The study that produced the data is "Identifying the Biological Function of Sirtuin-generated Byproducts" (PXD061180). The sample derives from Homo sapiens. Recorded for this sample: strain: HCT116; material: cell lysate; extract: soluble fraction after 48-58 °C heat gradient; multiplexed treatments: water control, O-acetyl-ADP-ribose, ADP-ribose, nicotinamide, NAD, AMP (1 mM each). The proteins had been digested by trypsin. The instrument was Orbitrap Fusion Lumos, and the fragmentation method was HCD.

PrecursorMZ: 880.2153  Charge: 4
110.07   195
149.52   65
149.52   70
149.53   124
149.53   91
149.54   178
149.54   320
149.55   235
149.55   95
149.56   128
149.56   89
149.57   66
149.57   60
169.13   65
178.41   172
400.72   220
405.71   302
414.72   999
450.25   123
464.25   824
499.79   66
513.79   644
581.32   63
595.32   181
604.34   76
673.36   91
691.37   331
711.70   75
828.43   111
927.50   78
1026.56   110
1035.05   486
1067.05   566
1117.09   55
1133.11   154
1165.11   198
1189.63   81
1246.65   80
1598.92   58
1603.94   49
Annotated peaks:
- y15++, 1067.05
- y15+++, 711.70
- y17++, 1165.11
- y18++, 1246.65
- b3, 604.34
- b4, 691.37
- b5, 828.43
- b5++, 414.72
- b6, 927.50
- b6++, 464.25
- b7, 1026.56
- b7++, 513.79
- b8, 1189.63
- b8++, 595.32
- y15-CH4SO++, 1035.05
- y17-CH4SO++, 1133.11
- b4-H2O, 673.36
- b5-H2O++, 405.71
- immonium H, 110.07
Candidates:
- [+304.2071]-NNASHVVYPVPGNLEEEEWVRPVM[+15.9949]K[+304.2071], probability 0.90
Elemental formula: C145[13C]14H247N37[15N]4O46S; Precursor error: +0.0 ppm; Explained intensity: 70%; Bond coverage: 7 of 24; From protein: SWI/SNF complex subunit SMARCC2 (SMARCC2, Q8TAQ2); Protein positions: 172-196; Protein's organism: Homo sapiens; Measured neutral mass: 3516.832 Da; Stretches of unproven order: N1-A3, P9-V10, P11-K25